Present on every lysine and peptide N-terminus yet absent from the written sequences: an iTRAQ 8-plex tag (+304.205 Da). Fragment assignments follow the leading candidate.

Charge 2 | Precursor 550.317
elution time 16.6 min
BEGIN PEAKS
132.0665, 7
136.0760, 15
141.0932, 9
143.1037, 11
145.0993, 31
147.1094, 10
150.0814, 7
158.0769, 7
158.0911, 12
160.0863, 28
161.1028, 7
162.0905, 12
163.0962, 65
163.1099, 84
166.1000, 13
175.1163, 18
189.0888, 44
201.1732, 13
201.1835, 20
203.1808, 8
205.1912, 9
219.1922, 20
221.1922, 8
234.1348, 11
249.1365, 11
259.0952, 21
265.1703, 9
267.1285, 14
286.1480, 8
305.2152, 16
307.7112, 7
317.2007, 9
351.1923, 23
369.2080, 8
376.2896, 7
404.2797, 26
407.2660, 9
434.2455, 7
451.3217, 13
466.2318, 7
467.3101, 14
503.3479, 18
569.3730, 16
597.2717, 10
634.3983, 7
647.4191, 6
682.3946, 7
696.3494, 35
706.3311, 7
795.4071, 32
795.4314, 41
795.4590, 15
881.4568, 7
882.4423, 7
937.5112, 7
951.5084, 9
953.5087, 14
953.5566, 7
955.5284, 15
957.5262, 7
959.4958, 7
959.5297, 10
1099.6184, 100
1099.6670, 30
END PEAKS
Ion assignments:
175.1163 → y_1 +R
466.2318 → y_4 +YGA
597.2717 → y_5 +M
696.3494 → y_6 +V
404.2797 → b_1 +V
503.3479 → b_2 +V
634.3983 → b_3 +M
158.0911 → y_1-NH3
286.1480 → y_3-NH3
376.2896 → a_1
1099.6184 → parent
136.0760 → Y immonium
Peptide: VVMYGAR
Reliability: 0.90
Modifications: only the fixed ones; Chemical formula: C42[13C]7H82N13[15N]O12S; Monoisotopic mass: 1098.6163 Da; Bonds covered: 4 of 6; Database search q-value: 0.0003; Stretches of unproven order: Y4-A6

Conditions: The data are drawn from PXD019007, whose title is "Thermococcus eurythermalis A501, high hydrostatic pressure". Sample species: Thermococcus eurythermalis. Sample details: strain: A501; material: cells; medium: Thermococcales rich medium; genome: CP008887-CP008888. Digestion: trypsin. MS instrument: TripleTOF 5600.